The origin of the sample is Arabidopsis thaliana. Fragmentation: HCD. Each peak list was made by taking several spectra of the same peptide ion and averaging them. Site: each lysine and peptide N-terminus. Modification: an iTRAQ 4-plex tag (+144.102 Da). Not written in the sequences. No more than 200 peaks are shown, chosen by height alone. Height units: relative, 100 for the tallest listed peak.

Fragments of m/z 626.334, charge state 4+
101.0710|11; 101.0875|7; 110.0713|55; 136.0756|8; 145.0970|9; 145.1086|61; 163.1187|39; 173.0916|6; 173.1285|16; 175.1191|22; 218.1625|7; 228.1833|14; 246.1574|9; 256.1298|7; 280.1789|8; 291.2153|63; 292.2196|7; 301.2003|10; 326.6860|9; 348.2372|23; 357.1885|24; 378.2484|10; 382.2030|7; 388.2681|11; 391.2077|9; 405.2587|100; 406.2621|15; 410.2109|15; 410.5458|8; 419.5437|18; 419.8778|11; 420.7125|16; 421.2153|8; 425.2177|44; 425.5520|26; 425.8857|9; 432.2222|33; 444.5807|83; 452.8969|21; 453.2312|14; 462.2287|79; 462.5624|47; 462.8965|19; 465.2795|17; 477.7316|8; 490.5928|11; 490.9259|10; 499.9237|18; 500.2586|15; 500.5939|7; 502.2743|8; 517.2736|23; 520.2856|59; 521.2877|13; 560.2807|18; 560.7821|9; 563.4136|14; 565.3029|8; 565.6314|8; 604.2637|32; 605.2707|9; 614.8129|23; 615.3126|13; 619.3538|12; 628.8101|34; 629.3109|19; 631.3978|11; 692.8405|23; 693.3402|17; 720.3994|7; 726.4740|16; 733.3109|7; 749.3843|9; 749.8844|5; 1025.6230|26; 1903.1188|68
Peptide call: TADGDEGGKHQLITATVN(deam)GGK [confident, 99%]
Mods: deamidation on N18; Elemental formula: C97[13C]9H176N29[15N]3O37; Calculated mass: 2501.3087 Da; Bonds covered: 13 of 20
Fragment assignments:
101.0710	immonium Q
110.0713	immonium H
145.0970	internal TA-CO
145.1086	tag ion
173.0916	internal TA
218.1625	a1
246.1574	b1
291.2153	y1
292.2196	y1 iso1
348.2372	y2
405.2587	y3
406.2621	y3 iso1
419.5437	b10^3+
419.8778	b10^3+ iso1
432.2222	b3
462.2287	b11^3+
462.5624	b11^3+ iso1
462.8965	b11^3+ iso2
499.9237	b12^3+
500.2586	b12^3+ iso1
500.5939	b12^3+ iso2
502.2743	y4-H2O
520.2856	y4
521.2877	y4 iso1
560.2807	b9^2+
560.7821	b9^2+ iso1
619.3538	y5
628.8101	b10^2+
629.3109	b10^2+ iso1
692.8405	b11^2+
693.3402	b11^2+ iso1
720.3994	y6
733.3109	b6
749.3843	b12^2+
749.8844	b12^2+ iso1